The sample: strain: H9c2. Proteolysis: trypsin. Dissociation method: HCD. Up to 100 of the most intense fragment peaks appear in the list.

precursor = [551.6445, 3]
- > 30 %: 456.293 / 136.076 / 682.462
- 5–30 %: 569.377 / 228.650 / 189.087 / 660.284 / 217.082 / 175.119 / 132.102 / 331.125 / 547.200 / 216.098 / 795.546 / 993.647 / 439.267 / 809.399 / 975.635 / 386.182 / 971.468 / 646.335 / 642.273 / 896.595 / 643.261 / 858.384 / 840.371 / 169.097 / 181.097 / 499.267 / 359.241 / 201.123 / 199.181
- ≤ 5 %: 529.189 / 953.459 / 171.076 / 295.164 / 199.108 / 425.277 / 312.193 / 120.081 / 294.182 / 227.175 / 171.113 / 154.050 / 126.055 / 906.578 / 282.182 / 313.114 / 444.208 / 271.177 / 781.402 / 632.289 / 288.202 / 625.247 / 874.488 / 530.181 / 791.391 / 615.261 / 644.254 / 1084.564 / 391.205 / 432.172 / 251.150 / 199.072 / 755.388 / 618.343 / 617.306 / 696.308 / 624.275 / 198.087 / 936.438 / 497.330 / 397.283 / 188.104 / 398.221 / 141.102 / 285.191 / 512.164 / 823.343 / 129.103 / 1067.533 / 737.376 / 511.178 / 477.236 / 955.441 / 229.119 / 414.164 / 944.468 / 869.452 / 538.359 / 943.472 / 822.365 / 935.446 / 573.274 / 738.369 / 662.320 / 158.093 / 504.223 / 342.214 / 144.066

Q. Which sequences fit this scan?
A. SENTDIPTLLIPAIR
Confidence in the match: 0.99

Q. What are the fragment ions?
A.
141.102  internal PA-CO
158.093  y(1)-NH3
169.097  internal PA
171.113  internal PT-CO
175.119  y(1)
181.097  internal PT-H2O
188.104  internal NT-CO
189.087  a(2)
198.087  internal NT-H2O
199.072  b(2)-H2O
199.108  internal PT
199.181  internal LL-CO
201.123  internal DI-CO
216.098  internal NT
217.082  b(2)
227.175  internal LL
228.650  y(4)(2+)
229.119  internal DI
271.177  y(2)-NH3
282.182  internal IPA
285.191  y(5)(2+)
288.202  y(2)
294.182  internal IPT-H2O
312.193  internal IPT
313.114  b(3)-H2O
331.125  b(3)
342.214  y(3)-NH3
359.241  y(3)
414.164  b(4)-H2O
425.277  internal IPTL
432.172  b(4)
439.267  y(4)-NH3
444.208  internal NTDI
456.293  y(4)
497.330  y(9)(2+)
529.189  b(5)-H2O
538.359  internal PTLLI
547.200  b(5)
569.377  y(5)
632.289  a(6)
642.273  b(6)-H2O
643.261  b(6)-NH3
660.284  b(6)
682.462  y(6)
795.546  y(7)
840.371  b(8)-H2O
858.384  b(8)
896.595  y(8)
943.472  a(9)
944.468  a(9) iso1
953.459  b(9)-H2O
971.468  b(9)
975.635  y(9)-H2O
993.647  y(9)
1067.533  b(10)-NH3

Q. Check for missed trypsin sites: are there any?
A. Count: 0.

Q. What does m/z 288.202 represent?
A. mz=288.202; ion=y(2); description=the last 2 residues (IR), charge 1+

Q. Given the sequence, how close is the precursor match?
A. The computed m/z is 551.6454; the error is therefore -1.7 ppm.

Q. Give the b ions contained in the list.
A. b2, b3, b4, b5, b6, b8 and b9.